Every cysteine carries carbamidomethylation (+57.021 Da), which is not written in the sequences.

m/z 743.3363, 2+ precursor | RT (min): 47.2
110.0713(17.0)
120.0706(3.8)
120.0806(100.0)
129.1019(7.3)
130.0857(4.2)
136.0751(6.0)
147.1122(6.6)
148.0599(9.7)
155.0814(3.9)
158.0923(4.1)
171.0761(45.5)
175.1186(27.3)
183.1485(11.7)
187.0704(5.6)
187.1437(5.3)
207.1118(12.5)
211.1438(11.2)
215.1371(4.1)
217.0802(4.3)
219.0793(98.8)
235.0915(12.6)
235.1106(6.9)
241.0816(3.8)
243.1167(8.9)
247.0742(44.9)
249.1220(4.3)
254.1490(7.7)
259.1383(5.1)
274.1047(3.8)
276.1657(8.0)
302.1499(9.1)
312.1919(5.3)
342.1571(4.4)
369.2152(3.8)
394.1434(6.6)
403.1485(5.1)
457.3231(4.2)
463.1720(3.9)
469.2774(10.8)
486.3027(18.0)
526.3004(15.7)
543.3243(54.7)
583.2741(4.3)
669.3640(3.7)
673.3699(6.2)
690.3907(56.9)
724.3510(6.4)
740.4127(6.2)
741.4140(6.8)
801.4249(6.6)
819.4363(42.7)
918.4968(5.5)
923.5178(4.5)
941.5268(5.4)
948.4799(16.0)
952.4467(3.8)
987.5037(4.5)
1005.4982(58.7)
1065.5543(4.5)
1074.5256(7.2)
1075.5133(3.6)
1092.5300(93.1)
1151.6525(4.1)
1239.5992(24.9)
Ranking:
1. DMFSGEEFGPLTR, 0.99
Theoretical neutral mass: 1484.6606 Da; Cleavages seen: 10 of 12; Neutral mass: 1484.658 Da
Interpreted peaks:
- 175.12: y1
- 276.17: y2
- 486.30: y4
- 543.32: y5
- 690.39: y6
- 819.44: y7
- 948.48: y8
- 1005.50: y9
- 1092.53: y10
- 1239.60: y11
- 247.07: b2
- 394.14: b3
- 158.09: y1-17
- 259.14: y2-17
- 469.28: y4-17
- 526.30: y5-17
- 673.37: y6-17
- 801.42: y7-18
- 1074.53: y10-18
- 1075.51: y10-17
- 219.08: a2
- 155.08: int. GP
- 183.15: int. PL-28
- 187.07: int. GE
- 187.14: int. LT-28
- 211.14: int. PL
- 215.14: int. LT
- 274.10: int. SGE
- 302.15: int. FGP
- 312.19: int. PLT
- 369.22: int. GPLT
- 403.15: int. SGEE
- 120.08: imm. F

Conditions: Sample conditions: run type: standard. The peptide ions were fragmented by HCD. Source: synthetic peptides.